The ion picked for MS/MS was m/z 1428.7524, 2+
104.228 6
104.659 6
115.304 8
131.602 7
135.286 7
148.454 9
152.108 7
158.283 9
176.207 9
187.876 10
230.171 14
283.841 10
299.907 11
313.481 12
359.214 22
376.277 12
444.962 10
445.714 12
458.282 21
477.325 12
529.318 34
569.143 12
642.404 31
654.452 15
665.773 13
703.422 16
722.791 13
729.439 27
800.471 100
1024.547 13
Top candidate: (tmt)-EVALSPETEVAPTGDM(ox)ALPPETK(tmt)
Estimated confidence: 90%
Other candidates: none found
Mods: a TMT 6/10/11-plex tag on the N-terminus, oxidation on M16 and a TMT 6/10/11-plex tag on K23; Calculated mass: 2855.4880 Da; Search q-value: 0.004; Protein match: Microtubule-associated protein (MAP4, A0A8C0P3H4); Organism: Canis lupus; Neutral mass: 2855.490 Da; Residues the ladder does not order: P6-L18, P20-E21
Assigned peaks:
104.228 6 ?
104.659 6 ?
115.304 8 ?
131.602 7 ?
135.286 7 ?
148.454 9 ?
152.108 7 ?
158.283 9 ?
176.207 9 ?
187.876 10 ?
230.171 14 whole tag
283.841 10 ?
299.907 11 ?
313.481 12 ?
359.214 22 b1+
376.277 12 y1+
444.962 10 ?
445.714 12 ?
458.282 21 b2+
477.325 12 y2+
529.318 34 b3+
569.143 12 ?
642.404 31 b4+
654.452 15 ?
665.773 13 ?
703.422 16 y4+
722.791 13 ?
729.439 27 b5+
800.471 100 y5+
1024.547 13 ?

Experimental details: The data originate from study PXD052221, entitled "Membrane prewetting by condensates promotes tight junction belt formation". The sample derives from Canis lupus familiaris. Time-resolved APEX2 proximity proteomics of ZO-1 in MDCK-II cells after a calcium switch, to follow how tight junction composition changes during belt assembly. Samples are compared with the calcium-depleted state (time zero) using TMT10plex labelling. Sample conditions: strain: MDCK-II. Enzyme used for proteolysis: trypsin. Run on Orbitrap Fusion Lumos.